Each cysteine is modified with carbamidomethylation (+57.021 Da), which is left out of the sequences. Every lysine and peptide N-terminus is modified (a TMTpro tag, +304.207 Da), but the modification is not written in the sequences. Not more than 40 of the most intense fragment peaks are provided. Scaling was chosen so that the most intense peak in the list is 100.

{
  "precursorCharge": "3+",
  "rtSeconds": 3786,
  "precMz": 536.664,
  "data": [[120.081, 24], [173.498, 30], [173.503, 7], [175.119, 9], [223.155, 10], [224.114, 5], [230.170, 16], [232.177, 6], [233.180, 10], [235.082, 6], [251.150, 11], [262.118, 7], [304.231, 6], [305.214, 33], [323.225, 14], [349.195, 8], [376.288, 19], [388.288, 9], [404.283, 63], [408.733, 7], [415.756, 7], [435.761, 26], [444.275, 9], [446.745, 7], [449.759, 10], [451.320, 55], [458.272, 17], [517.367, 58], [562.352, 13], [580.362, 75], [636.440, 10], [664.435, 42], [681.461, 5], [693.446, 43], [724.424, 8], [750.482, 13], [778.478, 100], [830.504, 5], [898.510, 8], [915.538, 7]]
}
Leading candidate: VLFNHLEK
Probability: 99%
Other contenders: nothing close
Calculated mass: 1606.9692 Da
Explained intensity: 77%
Backbone bonds with an ion: 7 of 7
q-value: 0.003
Measured neutral mass: 1606.970 Da
Order not shown by the fragments: none
Assignments: y1 +K at 451.320 | y2 +E at 580.362 | y3 +L at 693.446 | y4 +H at 830.504 | y4^2 at 415.756 | b1 +V at 404.283 | b2 +L at 517.367 | b3 +F at 664.435 | b4 +N at 778.478 | b5 +H at 915.538 | b5^2 at 458.272 | y2-H2O at 562.352 | b5-NH3 at 898.510 | b5-NH3^2 at 449.759 | a1 at 376.288 | a3 at 636.440 | a4 at 750.482 | HL-CO internal at 223.155 | HL internal at 251.150 | FN internal at 262.118 | immonium F at 120.081 | tag ion at 305.214

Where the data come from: Sample source (organism): Rattus norvegicus. The sample: material: whole brain. The protein sample was treated with trypsin for digestion. Instrument: Orbitrap Fusion; fragmentation: HCD.